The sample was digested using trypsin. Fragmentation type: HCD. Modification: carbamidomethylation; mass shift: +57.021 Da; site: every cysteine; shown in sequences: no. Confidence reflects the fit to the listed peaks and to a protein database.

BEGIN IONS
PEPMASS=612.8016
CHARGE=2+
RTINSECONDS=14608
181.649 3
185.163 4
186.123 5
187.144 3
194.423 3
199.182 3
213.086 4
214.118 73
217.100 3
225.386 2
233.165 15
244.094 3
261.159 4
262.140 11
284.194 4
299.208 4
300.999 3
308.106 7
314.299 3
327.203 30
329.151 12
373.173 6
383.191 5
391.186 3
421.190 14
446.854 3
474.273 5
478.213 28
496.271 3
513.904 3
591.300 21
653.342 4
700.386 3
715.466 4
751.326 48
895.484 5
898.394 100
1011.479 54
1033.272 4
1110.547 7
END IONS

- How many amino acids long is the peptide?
  Residues: 10.

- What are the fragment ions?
  a2 at 186.123; b2 at 214.118; LF-28 internal at 233.165; LF internal at 261.159; y2 at 262.140; a3 at 299.208; FC internal at 308.106; b3 at 327.203; y3-18 at 373.173; y3 at 391.186; LFC internal at 421.190; b4 at 474.273; y4 at 478.213; y5 at 591.300; y6 at 751.326; y7 at 898.394; y8 at 1011.479; y9 at 1110.547

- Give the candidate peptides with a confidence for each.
  [+43.0058]-AVLFCLSEDK, 99%

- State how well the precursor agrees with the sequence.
  Calc. m/z 612.8001, error +2.5 ppm.

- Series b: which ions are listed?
  b2, b3 and b4.